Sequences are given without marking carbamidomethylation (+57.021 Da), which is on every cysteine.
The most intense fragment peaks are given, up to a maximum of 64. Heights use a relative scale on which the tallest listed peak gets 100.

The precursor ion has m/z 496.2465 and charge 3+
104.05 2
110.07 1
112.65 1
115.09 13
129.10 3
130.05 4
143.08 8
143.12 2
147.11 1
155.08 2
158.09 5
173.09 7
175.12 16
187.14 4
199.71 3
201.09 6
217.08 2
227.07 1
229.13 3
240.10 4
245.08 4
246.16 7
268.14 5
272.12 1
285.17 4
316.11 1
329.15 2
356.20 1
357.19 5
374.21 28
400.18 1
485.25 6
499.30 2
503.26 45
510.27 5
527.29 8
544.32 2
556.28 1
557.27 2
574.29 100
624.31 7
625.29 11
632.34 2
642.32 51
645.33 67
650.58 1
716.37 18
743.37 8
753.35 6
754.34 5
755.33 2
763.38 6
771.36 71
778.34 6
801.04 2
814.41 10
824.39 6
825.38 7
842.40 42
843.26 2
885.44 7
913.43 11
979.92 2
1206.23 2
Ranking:
* QRIEDEAAAEQAR | secure
Modifications: none
Calculated mass: 1485.7172 Da
Matched intensity: 92%
Bond coverage: 10 of 12
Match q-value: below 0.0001
Residues whose order the peaks leave open: Q1-R2, I3-E4
Annotation:
104.05 2 ?
110.07 1 ?
112.65 1 ?
115.09 13 int AA-28
129.10 3 ?
130.05 4 ?
143.08 8 int AA
143.12 2 ?
147.11 1 ?
155.08 2 ?
158.09 5 y1-17
173.09 7 int EA-28
175.12 16 y1
187.14 4 ?
199.71 3 ?
201.09 6 int EA
217.08 2 int ED-28
227.07 1 int ED-18
229.13 3 y2-17
240.10 4 ?
245.08 4 int ED
246.16 7 y2
268.14 5 b2-17
272.12 1 int EAA
285.17 4 b2
316.11 1 int DEA
329.15 2 int AEQ
356.20 1 y3-18
357.19 5 y3-17
374.21 28 y3
400.18 1 int AAEQ
485.25 6 y4-18
499.30 2 a4
503.26 45 y4
510.27 5 b4-17
527.29 8 b4
544.32 2 ?
556.28 1 y5-18
557.27 2 ?
574.29 100 y5
624.31 7 b5-18
625.29 11 b5-17
632.34 2 ?
642.32 51 b5
645.33 67 y6
650.58 1 ?
716.37 18 y7
743.37 8 a6
753.35 6 b6-18
754.34 5 b6-17
755.33 2 ?
763.38 6 ?
771.36 71 b6
778.34 6 ?
801.04 2 ?
814.41 10 a7
824.39 6 b7-18
825.38 7 b7-17
842.40 42 b7
843.26 2 ?
885.44 7 a8
913.43 11 b8
979.92 2 ?
1206.23 2 ?

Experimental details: The sample was prepared from Schistosoma mansoni. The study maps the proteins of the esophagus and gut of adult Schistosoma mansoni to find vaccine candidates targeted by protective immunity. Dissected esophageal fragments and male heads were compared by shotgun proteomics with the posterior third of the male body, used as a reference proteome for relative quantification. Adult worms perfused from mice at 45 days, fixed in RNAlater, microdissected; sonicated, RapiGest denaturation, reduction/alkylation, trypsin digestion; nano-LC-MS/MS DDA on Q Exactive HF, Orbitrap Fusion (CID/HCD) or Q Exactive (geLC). Sample conditions: material: esophageal fragment; time: adult, 45 days after mouse infection. Proteins were proteolysed with trypsin.